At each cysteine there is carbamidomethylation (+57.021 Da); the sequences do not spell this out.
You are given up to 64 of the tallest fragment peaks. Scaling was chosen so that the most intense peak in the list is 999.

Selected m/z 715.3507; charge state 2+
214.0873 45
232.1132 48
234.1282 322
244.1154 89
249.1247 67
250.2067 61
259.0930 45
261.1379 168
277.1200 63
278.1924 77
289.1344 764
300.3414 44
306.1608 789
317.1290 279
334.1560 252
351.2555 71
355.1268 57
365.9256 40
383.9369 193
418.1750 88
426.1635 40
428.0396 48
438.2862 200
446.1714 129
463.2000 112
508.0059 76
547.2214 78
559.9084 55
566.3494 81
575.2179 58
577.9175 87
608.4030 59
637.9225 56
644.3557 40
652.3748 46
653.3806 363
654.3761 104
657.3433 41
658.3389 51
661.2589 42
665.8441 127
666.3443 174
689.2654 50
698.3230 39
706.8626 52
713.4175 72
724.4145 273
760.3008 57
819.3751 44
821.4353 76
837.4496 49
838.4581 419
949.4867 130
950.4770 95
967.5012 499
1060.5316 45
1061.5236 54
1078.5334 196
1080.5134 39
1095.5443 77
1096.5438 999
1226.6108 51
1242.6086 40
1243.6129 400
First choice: WFEENASQSTVK[+4.0251]
Match confidence: 0.99
Chemical formula: C63H88[2H]4N16O22
Calculated mass: 1428.6823 Da
Precursor mass error: +3.2 ppm
Matched intensity: 56%
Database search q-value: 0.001
From protein: Interleukin enhancer-binding factor 2 (ILF2, Q12905)
Protein positions: 210-221
Precursor neutral mass: 1428.687 Da
Residues whose order the peaks leave open: V11-K12
Fragment ions: internal FE-CO (249.1247); y2 (250.2067); internal EE (259.0930); internal FE (277.1200); a2 (306.1608); b2 (334.1560); y3 (351.2555); y4 (438.2862); b3 (463.2000); y5 (566.3494); y6 (653.3806); y7 (724.4145); b6-NH3 (760.3008); y8-NH3 (821.4353); y8 (838.4581); y9-H2O (949.4867); y9-NH3 (950.4770); y9 (967.5012); y10-H2O (1078.5334); y10 (1096.5438); y11 (1243.6129)

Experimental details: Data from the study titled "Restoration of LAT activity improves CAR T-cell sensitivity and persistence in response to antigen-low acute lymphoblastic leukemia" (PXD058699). The biological source of the sample is Homo sapiens. Conditions of this sample: strain: Jurkat (CD22BBz CAR clone) co-incubated with NALM6; material: cells; time: 15 min co-incubation; extract: phosphopeptides (TiO2 and Fe-NTA enrichment); fraction: high pH fraction 11. The digestion used trypsin. Acquired on Q Exactive HF-X with HCD.